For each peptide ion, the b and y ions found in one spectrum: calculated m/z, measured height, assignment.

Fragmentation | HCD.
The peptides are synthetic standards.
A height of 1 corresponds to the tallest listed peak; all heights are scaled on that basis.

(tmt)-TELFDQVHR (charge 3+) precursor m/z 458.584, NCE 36
156.593 0.03 (y2++)
175.119 0.31 (y1)
312.178 0.23 (y2)
331.218 0.20 (b1)
411.246 0.14 (y3)
460.260 1.00 (b2)
539.305 0.20 (y4)
573.345 0.69 (b3)
654.332 0.28 (y5)
720.413 0.11 (b4)
801.400 0.07 (y6)
835.440 0.20 (b5)
963.498 0.04 (b6)

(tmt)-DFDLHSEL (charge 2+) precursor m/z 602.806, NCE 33
132.102 0.02 (y1)
345.197 0.05 (b1)
348.177 0.03 (y3)
429.221 0.58 (b5++)
472.737 0.53 (b6++)
485.235 0.11 (y4)
492.266 0.03 (b2)
537.259 0.38 (b7++)
598.320 0.08 (y5)
607.292 1.00 (b3)
720.377 0.90 (b4)
857.435 0.10 (b5)

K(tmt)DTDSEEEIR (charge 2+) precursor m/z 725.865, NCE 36
175.119 0.67 (y1)
288.203 1.00 (y2)
417.246 0.25 (y3)
473.292 0.50 (b2)
546.288 0.25 (y4)
574.340 0.08 (b3)
689.367 0.83 (b4)
762.363 0.75 (y6)
905.441 0.25 (b6)
978.437 0.42 (y8)
1034.484 0.17 (b7)
1163.526 0.33 (b8)
1276.611 0.17 (b9)